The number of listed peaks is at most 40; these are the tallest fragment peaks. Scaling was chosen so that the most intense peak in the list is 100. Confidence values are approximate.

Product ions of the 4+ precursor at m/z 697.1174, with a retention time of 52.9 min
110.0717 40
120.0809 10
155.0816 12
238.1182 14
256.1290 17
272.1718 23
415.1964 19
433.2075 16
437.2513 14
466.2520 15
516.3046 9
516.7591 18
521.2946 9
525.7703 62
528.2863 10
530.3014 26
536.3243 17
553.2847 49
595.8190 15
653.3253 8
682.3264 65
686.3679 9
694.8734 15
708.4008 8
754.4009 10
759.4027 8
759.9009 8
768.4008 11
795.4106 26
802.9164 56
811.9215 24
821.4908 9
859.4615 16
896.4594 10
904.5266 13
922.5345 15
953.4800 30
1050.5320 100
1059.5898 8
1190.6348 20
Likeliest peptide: LSVHVTALTHMPTFSIPGTLESGHPR (0.99)
PTMs: none
Elemental formula: C124H197N35O36S
Monoisotopic mass: 2784.4381 Da
Matched intensity: 93%
Bonds covered: 18 of 25
Source protein: Sialic acid-binding Ig-like lectin 12 (SIGLEC12, Q96PQ1)
Location: 264-289
Residues the ladder does not order: L1-H4, T6-A7, P12-T13, G23-H24, P25-R26
Assignments:
- imm. H, 110.07
- imm. F, 120.08
- internal PG, 155.08
- internal PGT-H2O, 238.12
- internal PGT, 256.13
- y2, 272.17
- internal PTFS, 433.21
- b4, 437.25
- y4, 466.25
- y10-H2O++, 516.76
- b10-H2O++, 521.29
- y10++, 525.77
- b10++, 530.30
- b5, 536.32
- y5, 553.28
- b11++, 595.82
- y6, 682.33
- b13++, 694.87
- b7, 708.40
- b14-H2O++, 759.40
- b14-H2O++ isotope, 759.90
- b14++, 768.40
- y7, 795.41
- b15-H2O++, 802.92
- b15++, 811.92
- b8, 821.49
- b16-H2O++, 859.46
- y8, 896.46
- b9-H2O, 904.53
- b9, 922.53
- y9, 953.48
- y10, 1050.53
- b10, 1059.59
- b11, 1190.63

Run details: Species: Homo sapiens. Proteolytic enzyme: trypsin. The technique used to fragment the peptides was HCD.